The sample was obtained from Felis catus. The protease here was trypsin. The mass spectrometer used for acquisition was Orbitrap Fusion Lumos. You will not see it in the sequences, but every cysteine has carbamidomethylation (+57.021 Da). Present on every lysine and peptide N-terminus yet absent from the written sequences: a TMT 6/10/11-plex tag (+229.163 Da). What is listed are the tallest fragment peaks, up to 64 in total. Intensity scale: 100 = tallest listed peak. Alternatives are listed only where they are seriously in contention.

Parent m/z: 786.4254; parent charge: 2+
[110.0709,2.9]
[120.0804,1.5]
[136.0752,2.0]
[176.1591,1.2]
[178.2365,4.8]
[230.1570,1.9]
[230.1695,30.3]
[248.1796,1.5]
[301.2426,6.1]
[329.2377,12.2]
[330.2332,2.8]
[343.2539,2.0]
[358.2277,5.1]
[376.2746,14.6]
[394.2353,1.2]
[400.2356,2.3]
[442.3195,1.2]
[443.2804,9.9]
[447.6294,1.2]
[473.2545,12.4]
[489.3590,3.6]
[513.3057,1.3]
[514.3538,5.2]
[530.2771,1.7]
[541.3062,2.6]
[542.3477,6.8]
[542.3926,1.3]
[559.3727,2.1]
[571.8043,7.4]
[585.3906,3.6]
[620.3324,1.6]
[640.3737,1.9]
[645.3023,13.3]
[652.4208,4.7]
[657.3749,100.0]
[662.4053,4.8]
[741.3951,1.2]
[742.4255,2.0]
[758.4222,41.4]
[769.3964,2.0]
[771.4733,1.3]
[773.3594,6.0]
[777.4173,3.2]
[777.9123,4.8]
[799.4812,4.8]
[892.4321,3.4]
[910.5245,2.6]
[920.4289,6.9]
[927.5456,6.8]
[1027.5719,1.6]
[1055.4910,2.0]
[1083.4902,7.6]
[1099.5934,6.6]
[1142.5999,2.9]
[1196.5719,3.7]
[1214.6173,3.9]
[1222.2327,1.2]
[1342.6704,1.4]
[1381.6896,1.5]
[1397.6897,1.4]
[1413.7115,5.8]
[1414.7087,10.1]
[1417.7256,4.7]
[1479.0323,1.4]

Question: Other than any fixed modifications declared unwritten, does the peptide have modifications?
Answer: No reportable modification.

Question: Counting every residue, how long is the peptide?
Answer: Length: 9 residues.

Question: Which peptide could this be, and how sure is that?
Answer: QDGDQFYIK
Posterior probability: 0.99

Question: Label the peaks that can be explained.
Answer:
m/z 230.1695: intact tag
m/z 376.2746: y(1)
m/z 645.3023: b(4)
m/z 473.2545: b(2)
m/z 1083.4902: b(7)
m/z 920.4289: b(6)
m/z 927.5456: y(5)
m/z 1099.5934: y(7)
m/z 773.3594: b(5)
m/z 358.2277: b(1)
m/z 777.9123: p-NH3++
m/z 799.4812: y(4)
m/z 652.4208: y(3)
m/z 1214.6173: y(8)
m/z 1196.5719: b(8)
m/z 489.3590: y(2)
m/z 892.4321: a(6)
m/z 777.4173: p-H2O++
m/z 330.2332: a(1)
m/z 910.5245: y(5)-NH3
m/z 1055.4910: a(7)
m/z 136.0752: Imm-Y
m/z 530.2771: b(3)
m/z 120.0804: Imm-F

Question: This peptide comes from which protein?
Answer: Cellular retinoic acid binding protein 1 (CRABP1, A0ABI7YFG4), residues 180 to 188.

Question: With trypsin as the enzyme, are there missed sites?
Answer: Missed sites: 0.

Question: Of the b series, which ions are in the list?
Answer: b1, b2, b3, b4, b5, b6, b7 and b8.

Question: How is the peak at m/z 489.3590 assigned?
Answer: m/z 489.3590 is due to y(2), that is, the last 2 residues (IK), charge 1+.